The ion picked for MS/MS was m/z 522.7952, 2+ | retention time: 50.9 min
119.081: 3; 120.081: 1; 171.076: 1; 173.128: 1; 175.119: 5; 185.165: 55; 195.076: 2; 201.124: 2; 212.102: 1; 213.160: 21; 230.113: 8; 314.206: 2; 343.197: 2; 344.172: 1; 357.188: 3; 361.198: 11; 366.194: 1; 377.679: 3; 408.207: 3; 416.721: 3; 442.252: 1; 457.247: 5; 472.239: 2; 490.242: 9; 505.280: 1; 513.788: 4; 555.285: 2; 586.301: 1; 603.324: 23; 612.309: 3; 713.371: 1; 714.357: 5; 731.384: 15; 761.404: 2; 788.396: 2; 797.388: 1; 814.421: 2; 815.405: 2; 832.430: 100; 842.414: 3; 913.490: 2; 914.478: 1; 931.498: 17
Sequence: IVTQLEWR [0.99]
Modifications: none
Formula: C48H77N13O13
Mass error: -0.5 ppm
Explained intensity: 92%
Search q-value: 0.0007
Protein: EMILIN-2 (Emilin2, F1LXD8)
Protein positions: 104-111
Neutral mass: 1043.576 Da
Fragment assignments:
y6 832.430
a2 185.165
y4 603.324
b2 213.160
y7 931.498
y5 731.384
y2 361.198
y3 490.242
int TQ 230.113
y1 175.119
y5-NH3 714.357
y7-H2O++ 457.247
p-H2O++ 513.788
y6++ 416.721
y6-NH3++ 408.207
y5-H2O++ 357.188
y6-H2O 814.421
int TQLE 472.239
int VT 201.124
y7-H2O 913.490
y6-NH3 815.405
int TQL 343.197
b3 314.206
y2-NH3 344.172
y5-H2O 713.371
y7-NH3 914.478
int VT-CO 173.128
int TQ-H2O 212.102
y5++ 366.194
y4-NH3 586.301

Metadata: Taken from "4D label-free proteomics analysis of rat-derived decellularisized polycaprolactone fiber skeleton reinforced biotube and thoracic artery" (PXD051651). Sample from Rattus norvegicus. Decellularized scaffolds trypsin-digested; peptides separated on EASY-nLC 1000 nano-UHPLC, NSI ionization, analysed label-free (4D) on Orbitrap Exploris 480. Experimental condition: material: decellularized polycaprolactone fiber reinforced biotube. Protein cleavage by trypsin. MS2 fragmentation method: HCD.